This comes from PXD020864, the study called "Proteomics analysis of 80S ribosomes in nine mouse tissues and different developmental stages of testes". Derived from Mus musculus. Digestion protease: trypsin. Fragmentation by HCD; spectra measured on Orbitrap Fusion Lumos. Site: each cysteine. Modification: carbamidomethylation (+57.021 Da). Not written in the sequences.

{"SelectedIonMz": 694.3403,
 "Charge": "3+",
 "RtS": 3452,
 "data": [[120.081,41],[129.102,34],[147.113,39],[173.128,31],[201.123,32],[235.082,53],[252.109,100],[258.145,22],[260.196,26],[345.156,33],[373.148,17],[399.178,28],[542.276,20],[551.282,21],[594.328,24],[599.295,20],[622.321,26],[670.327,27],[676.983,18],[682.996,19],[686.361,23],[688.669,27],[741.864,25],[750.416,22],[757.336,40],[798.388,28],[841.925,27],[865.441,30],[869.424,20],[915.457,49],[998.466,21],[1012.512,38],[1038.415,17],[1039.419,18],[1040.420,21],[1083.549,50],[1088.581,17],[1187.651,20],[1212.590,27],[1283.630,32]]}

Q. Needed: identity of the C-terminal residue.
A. K = lysine.

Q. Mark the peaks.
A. 120.08: F immonium, 129.10: y1-H2O, 147.11: y1, 173.13: int TV-CO, 201.12: int TV, 235.08: b2-NH3, 252.11: b2, 258.15: y2-H2O, 399.18: b3, 542.28: y9 2+, 551.28: y4, 599.30: b5, 622.32: y5, 670.33: b6, 688.67: precursor-NH3 3+, 741.86: y13 2+, 750.42: y6, 798.39: b7, 841.93: y15 2+, 865.44: y7, 869.42: b8, 915.46: y16 2+, 998.47: b9, 1012.51: y8, 1083.55: y9, 1212.59: y10, 1283.63: y11

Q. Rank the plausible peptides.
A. NHFTVAQAEAFDKAFQEK, probability 99%

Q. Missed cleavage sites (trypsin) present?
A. Missed sites: 1, after K13.

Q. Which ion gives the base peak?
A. The signal at m/z 252.109 corresponds to b2, namely the first 2 residues (NH), charge 1+.